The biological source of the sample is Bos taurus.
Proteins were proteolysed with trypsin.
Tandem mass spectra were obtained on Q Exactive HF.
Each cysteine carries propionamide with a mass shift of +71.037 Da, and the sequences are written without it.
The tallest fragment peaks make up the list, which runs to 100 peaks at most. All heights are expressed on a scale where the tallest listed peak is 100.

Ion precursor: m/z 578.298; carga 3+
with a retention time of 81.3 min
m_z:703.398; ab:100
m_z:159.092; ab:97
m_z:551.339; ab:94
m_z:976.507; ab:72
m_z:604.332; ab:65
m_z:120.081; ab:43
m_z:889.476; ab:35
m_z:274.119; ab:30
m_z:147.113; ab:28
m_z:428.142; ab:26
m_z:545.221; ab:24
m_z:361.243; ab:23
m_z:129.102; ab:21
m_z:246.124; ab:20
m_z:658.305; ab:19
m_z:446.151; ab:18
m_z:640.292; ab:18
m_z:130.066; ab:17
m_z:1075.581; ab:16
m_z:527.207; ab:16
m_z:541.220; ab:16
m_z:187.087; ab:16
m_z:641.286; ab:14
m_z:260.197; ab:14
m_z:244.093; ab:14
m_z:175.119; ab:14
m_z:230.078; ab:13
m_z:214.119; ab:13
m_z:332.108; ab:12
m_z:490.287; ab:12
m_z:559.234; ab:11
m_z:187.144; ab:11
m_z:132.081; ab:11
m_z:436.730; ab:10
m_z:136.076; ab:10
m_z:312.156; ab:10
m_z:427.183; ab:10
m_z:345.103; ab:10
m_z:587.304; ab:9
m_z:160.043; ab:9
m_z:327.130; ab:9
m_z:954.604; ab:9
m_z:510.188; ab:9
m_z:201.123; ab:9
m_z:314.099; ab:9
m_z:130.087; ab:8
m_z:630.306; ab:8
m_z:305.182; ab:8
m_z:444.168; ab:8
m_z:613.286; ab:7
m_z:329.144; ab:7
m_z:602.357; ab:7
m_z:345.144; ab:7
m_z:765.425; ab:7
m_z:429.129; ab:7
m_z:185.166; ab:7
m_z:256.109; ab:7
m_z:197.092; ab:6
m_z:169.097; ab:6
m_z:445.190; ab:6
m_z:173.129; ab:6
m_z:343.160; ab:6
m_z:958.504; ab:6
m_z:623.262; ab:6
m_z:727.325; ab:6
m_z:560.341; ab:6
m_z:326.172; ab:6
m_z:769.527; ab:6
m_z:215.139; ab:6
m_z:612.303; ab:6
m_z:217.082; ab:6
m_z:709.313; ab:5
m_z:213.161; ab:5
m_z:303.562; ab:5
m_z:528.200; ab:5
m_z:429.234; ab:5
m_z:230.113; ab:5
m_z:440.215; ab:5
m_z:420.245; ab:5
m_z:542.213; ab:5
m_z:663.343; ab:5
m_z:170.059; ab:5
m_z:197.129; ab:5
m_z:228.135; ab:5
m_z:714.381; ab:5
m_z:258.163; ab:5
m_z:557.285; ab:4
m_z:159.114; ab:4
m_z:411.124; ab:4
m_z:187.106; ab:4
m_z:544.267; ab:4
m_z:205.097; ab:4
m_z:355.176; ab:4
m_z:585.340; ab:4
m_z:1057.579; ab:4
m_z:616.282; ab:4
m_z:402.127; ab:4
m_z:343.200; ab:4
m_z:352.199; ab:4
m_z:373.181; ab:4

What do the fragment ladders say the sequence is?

Precursor record: m/z 578.298 | charge 3+ | neutral mass 1731.872 Da.

From a start of water plus a proton (19.018), the y ions read from the C-terminal end:
y1 147.113: +128.095 = K
y2 260.197: +113.084 = L/I
y3 361.243: +101.046 = T
y4 490.287: +129.044 = E
y5 604.332: +114.045 = N
y6 703.398: +99.066 = V
y7 889.476: +186.078 = W
y8 976.507: +87.031 = S
y9 1075.581: +99.074 = V
The gap from the last y ion to the whole peptide (MH+) is 657.30, which corresponds to an unread stretch

From the N-terminus, the b series, with one proton (1.007) as its origin:
b2 214.119: +213.112 = a gap consistent with G + R, or N + V
b3 329.144: +115.025 = D
b4 444.168: +115.024 = D
b5 545.221: +101.053 = T
b6 658.305: +113.084 = L/I

Partial sequence: [213.112]DDTLVSWVNETLK. Mass does not tell L from I, so L stands for either.

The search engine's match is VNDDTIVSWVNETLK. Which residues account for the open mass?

VN weighs 213.111, for the gap of 213.112.
Whole peptide: calculated 1731.868 Da, measured 1731.872.

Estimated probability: 0.99
Fragment assignments: y1 147.11, y2 260.20, y3 361.24, y4 490.29, y5 604.33, y6 703.40, y6^2 352.20, y7 889.48, y8 976.51, y9 1075.58, b2 214.12, b3 329.14, b4 444.17, b5 545.22, b6 658.31, y1-H2O 129.10, y1-NH3 130.09, y5-NH3 587.30, y6-H2O^2 343.20, y7-NH3^2 436.73, y8-H2O 958.50, y9-H2O 1057.58, b2-NH3 197.09, b5-H2O 527.21, b5-NH3 528.20, b6-H2O 640.29, b6-NH3 641.29, a6 630.31, internal VS-CO 159.11, internal VS-H2O 169.10, internal IV-CO 185.17, internal VS 187.11, internal TI-CO 187.14, internal TI-H2O 197.13, internal IV 213.16, internal TI 215.14, internal DT 217.08, internal ND 230.08, internal NE 244.09, internal SW-CO 246.12, internal SW-H2O 256.11, internal SW 274.12, internal DDT-H2O 314.10, internal DDT 332.11, internal VNE 343.16, internal NDD 345.10, internal DTIV 429.23, internal DDTI 445.19, internal NDDT 446.15, immonium W 159.09